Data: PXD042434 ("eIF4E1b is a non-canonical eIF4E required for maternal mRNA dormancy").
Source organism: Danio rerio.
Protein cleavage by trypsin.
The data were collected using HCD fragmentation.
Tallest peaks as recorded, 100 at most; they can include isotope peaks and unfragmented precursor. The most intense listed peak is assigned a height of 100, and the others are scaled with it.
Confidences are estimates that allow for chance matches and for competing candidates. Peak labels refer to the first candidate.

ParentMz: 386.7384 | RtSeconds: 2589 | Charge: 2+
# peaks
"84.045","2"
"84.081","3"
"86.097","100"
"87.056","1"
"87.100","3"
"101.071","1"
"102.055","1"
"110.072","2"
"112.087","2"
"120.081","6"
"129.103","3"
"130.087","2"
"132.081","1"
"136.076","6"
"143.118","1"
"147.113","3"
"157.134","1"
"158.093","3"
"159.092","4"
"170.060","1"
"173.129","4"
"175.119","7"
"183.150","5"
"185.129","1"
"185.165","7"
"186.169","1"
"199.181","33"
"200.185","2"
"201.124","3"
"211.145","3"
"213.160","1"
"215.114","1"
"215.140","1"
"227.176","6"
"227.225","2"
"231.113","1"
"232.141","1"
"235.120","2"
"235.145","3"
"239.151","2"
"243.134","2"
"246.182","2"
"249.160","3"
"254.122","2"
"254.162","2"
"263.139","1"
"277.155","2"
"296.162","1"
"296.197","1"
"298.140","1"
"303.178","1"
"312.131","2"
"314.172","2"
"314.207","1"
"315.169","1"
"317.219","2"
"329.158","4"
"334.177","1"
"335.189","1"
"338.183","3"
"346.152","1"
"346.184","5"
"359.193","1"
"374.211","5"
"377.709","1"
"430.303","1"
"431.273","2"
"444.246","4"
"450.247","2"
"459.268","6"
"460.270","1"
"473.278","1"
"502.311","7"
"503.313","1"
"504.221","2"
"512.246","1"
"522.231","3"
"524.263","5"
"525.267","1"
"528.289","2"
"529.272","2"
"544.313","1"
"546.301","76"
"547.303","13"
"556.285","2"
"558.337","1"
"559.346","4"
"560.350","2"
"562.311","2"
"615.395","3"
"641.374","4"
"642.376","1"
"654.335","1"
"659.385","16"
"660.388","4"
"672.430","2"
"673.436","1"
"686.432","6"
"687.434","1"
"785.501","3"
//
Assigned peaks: 175.119 [y1 +R], 232.141 [y2 +G], 346.184 [y3 +N], 459.268 [y4 +L], 546.301 [y5 +S], 659.385 [y6 +L], 227.176 [b2 +LL], 314.207 [b3 +S], 158.093 [y1-NH3], 215.114 [y2-NH3], 329.158 [y3-NH3], 528.289 [y5-H2O], 529.272 [y5-NH3], 641.374 [y6-H2O], 296.197 [b3-H2O], 199.181 [a2], 173.129 [internal LS-CO], 201.124 [internal LS], 315.169 [internal SLN], 86.097 [Imm-L/I], 87.056 [Imm-N], 112.087 [Imm-R-NH3], 87.100 [Imm-L/I isotope], 200.185 [a2 isotope], 460.270 [y4 isotope], 547.303 [y5 isotope], 642.376 [y6-H2O isotope], 660.388 [y6 isotope]
Assignment: LLSLNGR
Match confidence: firm
Lower-ranked matches: n/a
Modifications: none
Elemental formula: C33H61N11O10
Error: +2.5 ppm
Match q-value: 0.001
Observed mass: 771.462 Da
Residues the ladder does not order: none